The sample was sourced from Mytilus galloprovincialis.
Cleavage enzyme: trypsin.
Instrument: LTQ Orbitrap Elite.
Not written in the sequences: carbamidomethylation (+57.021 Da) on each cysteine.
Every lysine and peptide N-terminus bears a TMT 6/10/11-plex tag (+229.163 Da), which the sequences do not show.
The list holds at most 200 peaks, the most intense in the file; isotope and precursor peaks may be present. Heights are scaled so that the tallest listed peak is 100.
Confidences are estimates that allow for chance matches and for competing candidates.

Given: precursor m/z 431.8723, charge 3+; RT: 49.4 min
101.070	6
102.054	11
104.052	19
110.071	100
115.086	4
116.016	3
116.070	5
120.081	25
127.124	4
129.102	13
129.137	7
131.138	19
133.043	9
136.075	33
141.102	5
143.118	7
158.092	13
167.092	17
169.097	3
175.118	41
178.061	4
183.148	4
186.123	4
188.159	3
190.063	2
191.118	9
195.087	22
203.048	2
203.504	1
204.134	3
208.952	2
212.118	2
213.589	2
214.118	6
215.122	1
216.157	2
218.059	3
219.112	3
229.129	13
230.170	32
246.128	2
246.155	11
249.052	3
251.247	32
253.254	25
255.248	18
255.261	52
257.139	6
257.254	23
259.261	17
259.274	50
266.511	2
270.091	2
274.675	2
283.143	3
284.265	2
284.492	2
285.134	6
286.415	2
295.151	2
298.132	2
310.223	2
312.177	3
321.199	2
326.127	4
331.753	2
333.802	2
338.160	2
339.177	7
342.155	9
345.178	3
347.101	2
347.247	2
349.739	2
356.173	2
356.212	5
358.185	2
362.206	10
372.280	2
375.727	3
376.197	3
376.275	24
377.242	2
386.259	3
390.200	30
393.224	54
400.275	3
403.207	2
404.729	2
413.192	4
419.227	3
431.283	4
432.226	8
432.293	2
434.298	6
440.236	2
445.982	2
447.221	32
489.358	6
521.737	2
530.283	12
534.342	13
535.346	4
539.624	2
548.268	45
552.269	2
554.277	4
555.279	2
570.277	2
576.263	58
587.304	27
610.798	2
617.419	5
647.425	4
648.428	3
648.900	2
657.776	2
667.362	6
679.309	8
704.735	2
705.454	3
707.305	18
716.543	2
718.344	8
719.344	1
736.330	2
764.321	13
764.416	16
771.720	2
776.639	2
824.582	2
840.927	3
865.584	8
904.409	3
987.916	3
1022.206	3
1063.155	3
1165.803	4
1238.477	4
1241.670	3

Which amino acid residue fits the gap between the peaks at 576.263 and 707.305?
The step is 131.042; methionine (M) has residue mass 131.040 and matches it.

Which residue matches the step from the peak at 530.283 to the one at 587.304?
The spacing of 57.021 matches glycine (G), whose residue mass is 57.021.

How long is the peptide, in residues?
The peptide is 9 residues long.

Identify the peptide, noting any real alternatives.
CGEMGHFAR - firm

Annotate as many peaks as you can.
E immonium 102.054
M immonium 104.052
H immonium 110.071
F immonium 120.081
reporter ion 127.124
reporter ion 129.137
reporter ion 131.138
C(cam) immonium 133.043
y(1)-NH3 158.092
internal-GH-CO 167.092
y(1) 175.118
internal-FA-CO 191.118
internal-GH 195.087
internal-FA 219.112
y(2)-NH3 229.129
whole tag 230.170
y(2) 246.155
internal-HF-CO 257.139
internal-HF 285.134
internal-MGH 326.127
internal-GHF 342.155
internal-HFA 356.173
a(1) 362.206
y(3)-NH3 376.197
b(1) 390.200
y(3) 393.224
internal-GHFA 413.192
a(2) 419.227
b(2) 447.221
y(4) 530.283
a(3) 548.268
y(5)-NH3 570.277
b(3) 576.263
y(5) 587.304
a(4) 679.309
b(4) 707.305
y(6) 718.344
y(6)+i 719.344
a(5) 736.330
b(5) 764.321
y(8) 904.409

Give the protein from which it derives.
Cellular nucleic acid-binding protein (MGAL_10B003447, A0A8B6EM47), residues 194 to 202.

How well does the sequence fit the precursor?
Calculated m/z: 431.8725; error: -0.5 ppm.

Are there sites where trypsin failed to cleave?
None present.

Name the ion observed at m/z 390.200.
The ion observed at m/z 390.200 is b(1). It represents the first residue (C), charge 1+.